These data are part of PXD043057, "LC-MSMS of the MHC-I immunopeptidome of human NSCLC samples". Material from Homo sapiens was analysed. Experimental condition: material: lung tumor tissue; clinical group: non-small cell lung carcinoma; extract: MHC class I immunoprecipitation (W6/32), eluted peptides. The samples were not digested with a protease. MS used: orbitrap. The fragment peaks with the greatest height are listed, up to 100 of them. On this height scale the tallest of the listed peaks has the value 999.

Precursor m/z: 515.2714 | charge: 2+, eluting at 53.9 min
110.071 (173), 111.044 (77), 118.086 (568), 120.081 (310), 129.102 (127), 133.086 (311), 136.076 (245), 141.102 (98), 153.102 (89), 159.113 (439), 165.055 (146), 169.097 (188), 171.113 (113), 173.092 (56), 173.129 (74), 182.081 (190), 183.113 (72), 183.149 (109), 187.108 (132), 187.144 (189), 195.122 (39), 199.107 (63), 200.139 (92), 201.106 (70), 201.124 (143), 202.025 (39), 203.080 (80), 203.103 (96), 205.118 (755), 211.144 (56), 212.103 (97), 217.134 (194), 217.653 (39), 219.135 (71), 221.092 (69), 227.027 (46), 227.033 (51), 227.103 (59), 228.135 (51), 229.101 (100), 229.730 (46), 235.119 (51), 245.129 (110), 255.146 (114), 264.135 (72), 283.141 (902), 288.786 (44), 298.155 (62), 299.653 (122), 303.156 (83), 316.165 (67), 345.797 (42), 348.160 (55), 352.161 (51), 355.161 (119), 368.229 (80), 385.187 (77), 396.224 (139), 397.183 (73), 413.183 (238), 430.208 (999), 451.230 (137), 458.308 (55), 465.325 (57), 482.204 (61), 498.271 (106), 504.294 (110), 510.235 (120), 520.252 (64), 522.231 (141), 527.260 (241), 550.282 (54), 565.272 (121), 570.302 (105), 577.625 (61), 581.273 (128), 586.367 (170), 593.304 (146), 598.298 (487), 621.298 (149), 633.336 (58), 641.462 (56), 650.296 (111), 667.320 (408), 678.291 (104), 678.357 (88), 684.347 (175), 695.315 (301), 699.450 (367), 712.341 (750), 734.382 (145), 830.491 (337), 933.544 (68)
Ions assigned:
118.086: y(1) +V
205.118: y(2) +S
245.129: b(2) +FP
316.165: b(3) +A
430.208: b(4) +N
527.260: b(5) +P
598.298: b(6) +A
712.341: b(7) +N
187.108: y(2)-H2O
298.155: b(3)-H2O
413.183: b(4)-NH3
510.235: b(5)-NH3
581.273: b(6)-NH3
695.315: b(7)-NH3
217.134: a(2)
570.302: a(6)
684.347: a(7)
283.141: internal-PAN
396.224: internal-PANI
397.183: internal-NPAN
451.230: internal-PANPA
565.272: internal-PANPAN
120.081: Imm-F
Peptide: FPANPANISV (strong, 95%)
Elemental formula: C47H72N12O14 | Calculated mass: 1028.5291 Da | Mass error: -0.8 ppm | Backbone bonds with an ion: 8 of 9 | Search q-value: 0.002 | Measured neutral mass: 1028.528 Da | Order taken from the database: F1-P2